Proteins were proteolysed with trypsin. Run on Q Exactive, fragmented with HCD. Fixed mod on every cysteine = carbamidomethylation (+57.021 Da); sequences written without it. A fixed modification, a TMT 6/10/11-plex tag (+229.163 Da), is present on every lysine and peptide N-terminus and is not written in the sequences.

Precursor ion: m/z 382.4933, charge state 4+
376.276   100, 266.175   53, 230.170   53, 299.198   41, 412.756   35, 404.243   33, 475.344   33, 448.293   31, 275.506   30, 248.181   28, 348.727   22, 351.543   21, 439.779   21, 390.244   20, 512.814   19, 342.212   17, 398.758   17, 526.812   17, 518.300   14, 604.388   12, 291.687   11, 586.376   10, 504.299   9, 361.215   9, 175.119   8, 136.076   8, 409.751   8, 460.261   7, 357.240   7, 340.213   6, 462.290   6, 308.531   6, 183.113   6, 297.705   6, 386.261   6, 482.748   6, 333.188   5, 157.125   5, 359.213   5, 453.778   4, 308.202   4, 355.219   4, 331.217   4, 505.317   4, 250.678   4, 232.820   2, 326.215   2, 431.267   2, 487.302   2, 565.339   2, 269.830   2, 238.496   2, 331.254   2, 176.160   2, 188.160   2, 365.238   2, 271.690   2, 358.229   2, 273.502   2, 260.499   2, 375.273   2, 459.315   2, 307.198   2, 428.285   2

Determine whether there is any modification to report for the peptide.
None.

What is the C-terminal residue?
K (lysine).

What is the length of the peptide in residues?
The peptide is 9 residues long.

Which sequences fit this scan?
RRGPQVEVK
Reliability: almost certain
Runners-up: none

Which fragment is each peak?
230.17 intact tag, 232.82 b4+++, 271.69 b2++, 275.51 b5+++, 291.69 b3-NH3++, 308.53 b6+++, 340.21 b4-NH3++, 348.73 b4++, 351.54 b7+++, 376.28 y1+, 404.24 b5-NH3++, 412.76 b5++, 453.78 b6-NH3++, 462.29 b6++, 475.34 y2+, 518.30 b7-NH3++, 526.81 b7++, 586.38 y3-H2O+, 604.39 y3+